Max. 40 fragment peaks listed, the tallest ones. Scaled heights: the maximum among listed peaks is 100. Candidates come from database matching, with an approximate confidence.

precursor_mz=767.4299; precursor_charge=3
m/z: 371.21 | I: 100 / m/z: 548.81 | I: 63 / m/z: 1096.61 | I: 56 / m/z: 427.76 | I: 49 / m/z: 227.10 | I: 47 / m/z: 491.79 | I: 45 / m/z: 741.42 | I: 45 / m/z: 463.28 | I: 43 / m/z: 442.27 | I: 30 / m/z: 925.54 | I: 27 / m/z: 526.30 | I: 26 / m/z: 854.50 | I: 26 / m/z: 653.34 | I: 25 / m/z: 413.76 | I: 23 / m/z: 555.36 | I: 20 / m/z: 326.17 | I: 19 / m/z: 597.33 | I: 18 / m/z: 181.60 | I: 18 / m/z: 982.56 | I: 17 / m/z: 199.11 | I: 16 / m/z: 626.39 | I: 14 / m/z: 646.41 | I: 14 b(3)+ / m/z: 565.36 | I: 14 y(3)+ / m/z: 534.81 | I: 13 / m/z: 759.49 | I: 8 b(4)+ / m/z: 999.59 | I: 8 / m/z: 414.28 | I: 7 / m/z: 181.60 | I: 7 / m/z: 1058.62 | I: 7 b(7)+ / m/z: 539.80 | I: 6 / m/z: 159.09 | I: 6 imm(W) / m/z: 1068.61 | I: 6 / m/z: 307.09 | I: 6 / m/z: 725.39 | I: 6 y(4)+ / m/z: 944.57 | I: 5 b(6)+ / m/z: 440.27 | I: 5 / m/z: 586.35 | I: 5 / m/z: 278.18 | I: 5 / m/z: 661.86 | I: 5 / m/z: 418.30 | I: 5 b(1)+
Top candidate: [+304.2071]-ILDLGQNIFAWC[+57.0215]GGK[+304.2071]
Chance of being right: 90%
Competing matches: -
Modified residues: a TMTpro tag on the N-terminus, carbamidomethylation on C12 and a TMTpro tag on K15 | Matched intensity: 7% | Observed mass: 2299.268 Da | Specificity: one end was not made by the enzyme | Stretches of unproven order: L2-D3, G5-Q6, I8-W11, G13-K15

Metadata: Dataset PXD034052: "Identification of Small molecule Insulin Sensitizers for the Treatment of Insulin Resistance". Species of origin: Mus musculus. Sample details: multiplex: pooled TMTpro-16plex channels of mixed experimental conditions. Proteins were proteolysed with trypsin. The measurements used Orbitrap Eclipse as the mass spectrometer and HCD for fragmentation.